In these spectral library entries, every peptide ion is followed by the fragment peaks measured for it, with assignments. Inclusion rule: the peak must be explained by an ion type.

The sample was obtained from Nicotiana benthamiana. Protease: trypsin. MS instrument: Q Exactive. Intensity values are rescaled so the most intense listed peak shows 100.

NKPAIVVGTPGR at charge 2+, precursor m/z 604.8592
84.0812 10 imm. K-17
86.0969 4 imm. L/I
141.1022 3 PA-28 internal
169.0968 11 PA internal
175.1180 2 y1
225.1352 8 b2-18
226.1180 35 b2-17
243.1449 14 b2
258.1463 2 VGT internal
282.1808 10 PAI internal
312.1671 2 y3-17
329.1929 3 y3
381.2496 6 PAIV internal
411.2331 1 b4
430.2406 2 y4
480.3166 2 PAIVV internal
483.7882 11 y10^2
487.2613 12 y5
507.2881 2 b5-17
539.3239 1 y11-17^2
547.8388 4 y11^2
586.3311 16 y6
596.3475 3 prec-17^2
685.3980 19 y7
798.4835 9 y8
869.5153 9 y9
948.5547 3 y10-18
949.5418 1 y10-17
966.5714 100 y10
Posterior probability: 0.99